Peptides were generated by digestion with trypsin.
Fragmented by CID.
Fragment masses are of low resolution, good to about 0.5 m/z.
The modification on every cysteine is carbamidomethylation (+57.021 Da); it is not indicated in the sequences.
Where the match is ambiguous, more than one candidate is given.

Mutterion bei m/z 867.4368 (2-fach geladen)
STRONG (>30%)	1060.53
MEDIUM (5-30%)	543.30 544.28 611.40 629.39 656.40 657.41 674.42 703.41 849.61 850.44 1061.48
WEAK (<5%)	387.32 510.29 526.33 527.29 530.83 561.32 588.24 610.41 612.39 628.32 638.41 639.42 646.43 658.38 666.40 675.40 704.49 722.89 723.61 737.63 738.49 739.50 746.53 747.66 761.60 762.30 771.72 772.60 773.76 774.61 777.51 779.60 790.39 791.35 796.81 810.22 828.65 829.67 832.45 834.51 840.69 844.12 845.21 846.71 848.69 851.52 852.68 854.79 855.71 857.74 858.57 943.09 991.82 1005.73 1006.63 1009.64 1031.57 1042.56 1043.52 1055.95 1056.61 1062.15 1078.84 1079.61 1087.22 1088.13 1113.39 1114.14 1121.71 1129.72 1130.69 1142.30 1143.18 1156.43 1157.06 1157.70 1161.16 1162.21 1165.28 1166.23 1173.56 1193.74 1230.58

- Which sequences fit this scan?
  ELFNGIPIFDQNGNR
Confidence in the match: firm
Other candidates: n/a

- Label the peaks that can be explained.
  [(543.30, "b5-H2O"), (588.24, "y5"), (646.43, "a6"), (656.40, "b6-H2O"), (657.41, "b6-NH3"), (658.38, "b6-NH3 13C"), (674.42, "b6"), (675.40, "b6 13C"), (703.41, "y6"), (704.49, "y6 13C"), (746.53, "y13(2+)"), (832.45, "y7-H2O"), (850.44, "y7"), (851.52, "y7 13C"), (1043.52, "y9-NH3"), (1060.53, "y9"), (1061.48, "y9 13C"), (1230.58, "y11")]

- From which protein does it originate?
  Sidoreflexin (A0A8W8IXI8), residues 221 to 235; number of other genes with the same peptide: 2.

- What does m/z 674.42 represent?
  The annotation at m/z 674.42 is b6, which stands for the first 6 residues (ELFNGI), charge 1+.

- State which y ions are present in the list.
  y5, y6, y7, y9, y11 and y13.